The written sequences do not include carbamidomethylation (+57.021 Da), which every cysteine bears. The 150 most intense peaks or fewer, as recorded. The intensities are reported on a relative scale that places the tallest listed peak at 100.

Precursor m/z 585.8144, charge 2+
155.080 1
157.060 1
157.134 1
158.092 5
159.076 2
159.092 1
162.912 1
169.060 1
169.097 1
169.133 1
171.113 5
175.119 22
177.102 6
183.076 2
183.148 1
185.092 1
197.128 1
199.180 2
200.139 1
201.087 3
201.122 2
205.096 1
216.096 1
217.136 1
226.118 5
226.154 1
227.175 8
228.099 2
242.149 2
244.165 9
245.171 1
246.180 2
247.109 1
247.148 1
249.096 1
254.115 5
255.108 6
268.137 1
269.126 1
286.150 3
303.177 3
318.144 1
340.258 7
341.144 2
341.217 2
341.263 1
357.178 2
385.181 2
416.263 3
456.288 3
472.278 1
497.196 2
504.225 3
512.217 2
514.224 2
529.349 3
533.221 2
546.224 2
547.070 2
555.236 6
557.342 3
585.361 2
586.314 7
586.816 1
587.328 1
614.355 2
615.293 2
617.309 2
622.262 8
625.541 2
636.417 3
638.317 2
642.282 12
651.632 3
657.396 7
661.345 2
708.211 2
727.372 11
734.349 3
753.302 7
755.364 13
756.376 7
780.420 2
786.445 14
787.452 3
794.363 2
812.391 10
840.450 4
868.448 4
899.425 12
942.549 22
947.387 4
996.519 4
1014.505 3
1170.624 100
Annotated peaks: {"158.092": "y1-NH3", "175.119": "y1", "201.087": "a2", "286.150": "y2-NH3", "303.177": "y2", "385.181": "b3", "416.263": "y3", "497.196": "b4-NH3", "514.224": "b4", "529.349": "y4", "642.282": "b5", "657.396": "y5", "727.372": "a6", "755.364": "b6", "786.445": "y6", "787.452": "y6 isotope", "840.450": "a7", "868.448": "b7", "942.549": "y7", "996.519": "b8", "1170.624": "precursor"}
Top candidate: (ac)-ADREQLIQR
Confidence: very strong, 99%
Modifications: acetylation on the N-terminus | Chemical formula: C48H83N17O17 | Calculated mass: 1169.6153 Da | Error: -0.9 ppm | Backbone bonds with an ion: 7 of 8 | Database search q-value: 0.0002 | Observed mass: 1169.614 Da

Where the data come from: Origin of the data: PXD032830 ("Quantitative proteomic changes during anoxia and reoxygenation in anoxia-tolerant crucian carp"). Sample conditions: organism: Carassius carassius. Enzyme used for proteolysis: trypsin. The mass spectrometer used for acquisition was Q Exactive.